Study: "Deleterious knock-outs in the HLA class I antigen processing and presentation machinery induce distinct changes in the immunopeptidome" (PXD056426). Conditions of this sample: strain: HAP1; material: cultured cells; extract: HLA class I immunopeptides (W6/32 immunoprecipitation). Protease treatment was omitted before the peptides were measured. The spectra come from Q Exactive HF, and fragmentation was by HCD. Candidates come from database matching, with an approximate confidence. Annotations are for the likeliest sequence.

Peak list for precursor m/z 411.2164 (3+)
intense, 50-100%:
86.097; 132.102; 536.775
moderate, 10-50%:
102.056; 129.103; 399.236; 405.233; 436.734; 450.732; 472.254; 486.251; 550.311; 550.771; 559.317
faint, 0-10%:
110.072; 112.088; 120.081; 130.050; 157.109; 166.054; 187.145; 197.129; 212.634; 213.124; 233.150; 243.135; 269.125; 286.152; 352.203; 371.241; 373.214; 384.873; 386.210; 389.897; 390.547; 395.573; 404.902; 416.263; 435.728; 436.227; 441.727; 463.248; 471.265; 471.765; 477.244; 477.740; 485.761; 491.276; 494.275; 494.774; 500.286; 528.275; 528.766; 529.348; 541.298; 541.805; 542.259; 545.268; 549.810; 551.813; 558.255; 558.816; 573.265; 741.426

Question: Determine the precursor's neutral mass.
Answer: Neutral mass: 1230.627 Da; formula: (m/z − 1.00728) × 3.

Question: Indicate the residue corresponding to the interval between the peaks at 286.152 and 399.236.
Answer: A residue mass of 113.084, that of leucine or isoleucine (L/I), matches the observed gap of 113.084.

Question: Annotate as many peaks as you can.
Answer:
- y1+, 132.102
- b2+, 286.152
- b3+, 399.236
- b4+, 528.275
- b6++, 386.210
- b7++, 450.732
- b8++, 486.251
- b9++, 550.771
- y2-H2O+, 243.135
- b2-NH3+, 269.125
- b7-H2O++, 441.727
- b8-H2O++, 477.244
- b8-NH3++, 477.740
- b9-NH3++, 542.259
- a3+, 371.241
- a4+, 500.286
- imm L/I, 86.097
- imm E, 102.056
- imm R-NH3, 112.088

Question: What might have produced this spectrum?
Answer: RELESREAEL (99%)